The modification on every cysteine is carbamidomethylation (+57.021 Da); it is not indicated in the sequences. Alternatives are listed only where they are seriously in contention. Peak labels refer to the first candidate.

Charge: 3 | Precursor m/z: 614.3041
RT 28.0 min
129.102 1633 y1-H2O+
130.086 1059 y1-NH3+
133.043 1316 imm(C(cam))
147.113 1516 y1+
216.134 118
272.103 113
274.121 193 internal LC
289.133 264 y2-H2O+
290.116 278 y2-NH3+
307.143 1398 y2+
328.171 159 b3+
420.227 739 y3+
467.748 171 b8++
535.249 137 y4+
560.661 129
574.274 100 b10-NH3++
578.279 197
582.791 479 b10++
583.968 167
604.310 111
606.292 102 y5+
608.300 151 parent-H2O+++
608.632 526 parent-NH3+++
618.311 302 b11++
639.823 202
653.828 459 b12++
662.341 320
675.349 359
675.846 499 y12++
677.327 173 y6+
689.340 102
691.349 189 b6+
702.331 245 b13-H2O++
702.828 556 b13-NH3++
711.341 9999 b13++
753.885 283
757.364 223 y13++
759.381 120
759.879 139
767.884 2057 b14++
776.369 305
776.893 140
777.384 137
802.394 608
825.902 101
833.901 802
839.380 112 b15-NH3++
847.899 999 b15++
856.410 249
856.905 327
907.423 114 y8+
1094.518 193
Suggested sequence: NGRYSISRTEAADLCK
Certainty: 99%
Mods: only the fixed ones | Chemical formula: C75H125N25O27S | Calculated monoisotopic mass: 1839.8897 Da | Mass error: +0.4 ppm | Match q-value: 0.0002 | Protein: CD44 antigen (CD44, P16070) | Species: Homo sapiens | Precursor neutral mass: 1839.890 Da

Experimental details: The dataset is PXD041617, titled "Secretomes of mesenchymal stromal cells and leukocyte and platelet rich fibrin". organism=Homo sapiens. Protein digestion was performed with trypsin. Which instrument and fragmentation? LTQ Orbitrap Elite and HCD.